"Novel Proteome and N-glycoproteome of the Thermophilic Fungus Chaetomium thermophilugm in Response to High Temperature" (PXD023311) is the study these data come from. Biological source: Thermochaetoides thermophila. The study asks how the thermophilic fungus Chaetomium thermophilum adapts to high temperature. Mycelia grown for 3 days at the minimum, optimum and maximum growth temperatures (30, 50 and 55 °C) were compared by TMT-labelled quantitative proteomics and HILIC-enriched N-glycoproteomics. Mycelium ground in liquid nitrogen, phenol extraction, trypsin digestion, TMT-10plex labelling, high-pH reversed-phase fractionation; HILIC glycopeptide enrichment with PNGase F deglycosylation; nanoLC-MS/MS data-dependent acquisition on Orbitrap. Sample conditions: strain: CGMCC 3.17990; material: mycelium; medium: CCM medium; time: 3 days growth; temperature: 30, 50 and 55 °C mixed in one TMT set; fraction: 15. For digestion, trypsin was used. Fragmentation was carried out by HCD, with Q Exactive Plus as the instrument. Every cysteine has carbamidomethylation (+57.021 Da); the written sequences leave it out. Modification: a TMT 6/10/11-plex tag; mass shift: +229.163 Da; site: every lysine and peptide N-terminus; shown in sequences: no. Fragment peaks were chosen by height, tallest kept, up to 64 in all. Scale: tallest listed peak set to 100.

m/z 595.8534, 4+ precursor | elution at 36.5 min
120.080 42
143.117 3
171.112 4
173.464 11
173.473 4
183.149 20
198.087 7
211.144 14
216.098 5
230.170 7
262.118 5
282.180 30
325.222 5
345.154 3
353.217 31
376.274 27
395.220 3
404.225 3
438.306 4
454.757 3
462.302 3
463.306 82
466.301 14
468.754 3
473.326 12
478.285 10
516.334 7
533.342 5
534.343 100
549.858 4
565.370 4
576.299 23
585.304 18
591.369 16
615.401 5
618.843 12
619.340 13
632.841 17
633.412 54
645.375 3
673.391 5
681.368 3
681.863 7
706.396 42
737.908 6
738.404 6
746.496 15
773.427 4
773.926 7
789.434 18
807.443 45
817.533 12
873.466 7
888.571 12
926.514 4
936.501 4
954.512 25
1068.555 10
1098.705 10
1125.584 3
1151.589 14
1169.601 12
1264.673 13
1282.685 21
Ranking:
1) TFIDTFNTLPIAAIVASK (confidence 99%)
PTMs: only the fixed ones | Chemical formula: C106[13C]8H184N22[15N]2O30 | Monoisotopic mass: 2379.3819 Da | Cleavages seen: 15 of 17 | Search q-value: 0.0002 | From protein: Serine/threonine-protein phosphatase (CTHT_0053250, G0SDW6) | Position in protein: 344-361 | Observed mass: 2379.384 Da
Ions assigned: y3 534.343, y2 463.306, y4 633.412, b5 807.443, b4 706.396, imm. F 120.080, internal-PIAA 353.217, internal-PIA 282.180, y1 376.274, b6 954.512, b9 1282.685, internal-LP-CO 183.149, b5-H2O 789.434, b3 591.369, y5 746.496, internal-LP 211.144, internal-PIAAI 466.301, b8-H2O 1151.589, b9-H2O 1264.673, y7 888.571, y6 817.533, b8 1169.601, b2 478.285, b7 1068.555, y9 1098.705, tag ion 230.170, internal-NT-H2O 198.087, y3-H2O 516.334, internal-NT 216.098, y4-H2O 615.401, internal-FN 262.118, internal-PIAAIV 565.370, b6-H2O 936.501, y9++ 549.858, internal-VA 171.112, a6 926.514, internal-VA-CO 143.117